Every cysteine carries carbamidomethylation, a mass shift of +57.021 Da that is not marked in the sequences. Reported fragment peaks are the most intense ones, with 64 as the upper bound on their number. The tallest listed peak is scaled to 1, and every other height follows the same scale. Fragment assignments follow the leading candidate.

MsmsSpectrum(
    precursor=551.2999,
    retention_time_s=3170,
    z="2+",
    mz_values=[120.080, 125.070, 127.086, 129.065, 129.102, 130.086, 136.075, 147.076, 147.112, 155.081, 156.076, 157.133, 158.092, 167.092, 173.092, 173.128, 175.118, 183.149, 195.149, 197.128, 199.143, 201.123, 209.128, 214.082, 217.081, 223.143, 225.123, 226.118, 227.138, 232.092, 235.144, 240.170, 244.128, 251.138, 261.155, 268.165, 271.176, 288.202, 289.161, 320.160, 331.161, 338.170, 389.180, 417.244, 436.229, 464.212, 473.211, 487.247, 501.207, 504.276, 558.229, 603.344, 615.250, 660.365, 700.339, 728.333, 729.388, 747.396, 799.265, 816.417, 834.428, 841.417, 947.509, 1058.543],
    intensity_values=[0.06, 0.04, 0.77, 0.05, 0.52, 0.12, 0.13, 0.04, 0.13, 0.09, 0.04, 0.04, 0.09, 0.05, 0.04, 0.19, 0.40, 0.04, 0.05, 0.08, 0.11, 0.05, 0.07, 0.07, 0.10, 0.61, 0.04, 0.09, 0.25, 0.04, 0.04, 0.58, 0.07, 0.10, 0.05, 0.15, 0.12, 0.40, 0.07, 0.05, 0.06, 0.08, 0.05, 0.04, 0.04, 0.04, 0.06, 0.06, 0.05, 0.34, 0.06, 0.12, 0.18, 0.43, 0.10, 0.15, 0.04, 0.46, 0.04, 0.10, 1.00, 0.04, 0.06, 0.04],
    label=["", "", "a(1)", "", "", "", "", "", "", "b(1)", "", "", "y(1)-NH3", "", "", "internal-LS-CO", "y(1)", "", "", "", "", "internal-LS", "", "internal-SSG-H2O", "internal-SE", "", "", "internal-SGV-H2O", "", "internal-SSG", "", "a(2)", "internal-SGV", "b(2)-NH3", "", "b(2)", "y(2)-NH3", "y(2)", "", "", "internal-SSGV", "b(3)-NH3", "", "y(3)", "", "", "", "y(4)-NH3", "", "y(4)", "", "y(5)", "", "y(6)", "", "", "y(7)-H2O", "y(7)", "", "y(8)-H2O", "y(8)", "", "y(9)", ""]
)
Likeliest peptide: [+26.0157]-QLSSGVSEIR
Estimated confidence: 85%
Intensity explained: 63%
Bond coverage: 9 of 9
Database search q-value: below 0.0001
From protein: Heat shock protein beta-1 (HSPB1, P04792)
Organism: Homo sapiens
Order not shown by the fragments: none

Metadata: The specimen is from Homo sapiens. Sample details: strain: OCI-AML5; material: cells. Cleaved with trypsin. Instrument = Q Exactive HF; fragmentation = HCD.